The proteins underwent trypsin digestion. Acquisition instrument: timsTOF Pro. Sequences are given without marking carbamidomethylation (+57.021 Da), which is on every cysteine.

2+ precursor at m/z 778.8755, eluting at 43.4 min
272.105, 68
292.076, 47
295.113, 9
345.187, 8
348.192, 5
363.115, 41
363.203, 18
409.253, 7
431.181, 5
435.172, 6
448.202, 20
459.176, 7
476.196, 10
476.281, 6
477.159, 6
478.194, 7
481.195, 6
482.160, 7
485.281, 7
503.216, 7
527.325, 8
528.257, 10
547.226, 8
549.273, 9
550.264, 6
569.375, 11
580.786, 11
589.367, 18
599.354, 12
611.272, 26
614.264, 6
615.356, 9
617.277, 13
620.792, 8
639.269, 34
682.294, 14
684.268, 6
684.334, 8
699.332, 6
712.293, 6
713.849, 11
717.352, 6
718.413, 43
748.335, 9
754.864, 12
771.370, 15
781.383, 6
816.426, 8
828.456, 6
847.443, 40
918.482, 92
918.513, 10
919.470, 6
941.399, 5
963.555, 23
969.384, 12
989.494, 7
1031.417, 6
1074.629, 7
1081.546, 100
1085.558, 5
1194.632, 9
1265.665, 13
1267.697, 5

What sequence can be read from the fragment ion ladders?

Precursor m/z = 778.8755, charge = 2+, neutral mass = 1555.736 Da.

Stepping through the y ions from the C-terminus, beginning from water plus a proton (19.018):
y? 363.203: +344.185 = a gap of unknown composition
y? 476.281: +113.078 = L/I
y? 589.367: +113.086 = L/I
y? 718.413: +129.046 = E
y? 847.443: +129.030 = E
y? 918.482: +71.039 = A
y? 1081.546: +163.064 = Y
y? 1194.632: +113.086 = L/I
y? 1265.665: +71.033 = A
From the final y ion to the whole peptide (MH+): 291.08 = possibly C(+57.02) + M

The b series goes from the N-terminus, and its starting value is a proton (1.007):
b2 292.076: +291.069 = possibly C(+57.02) + M
b3 363.115: +71.039 = A
b4 476.196: +113.081 = L/I
b5 639.269: +163.073 = Y

Sequence with mass gaps: [gap 291.069]ALYAEELL[gap 344.185]. I and L are not distinguished.

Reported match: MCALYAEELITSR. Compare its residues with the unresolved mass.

291.069 Da is MC(+57.02), whose residues add up to 291.071.
344.185 Da is TSR, whose residues add up to 344.181.
Calculated mass 1555.737 Da; observed 1555.736 Da.

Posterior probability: 0.99
Explained peaks: 363.203 (y(3)), 476.281 (y(4)), 589.367 (y(5)), 718.413 (y(6)), 847.443 (y(7)), 918.482 (y(8)), 1081.546 (y(9)), 1194.632 (y(10)), 1265.665 (y(11)), 292.076 (b(2)), 363.115 (b(3)), 476.196 (b(4)), 639.269 (b(5)), 345.187 (y(3)-H2O), 448.202 (a(4)), 348.192 (internal ALY)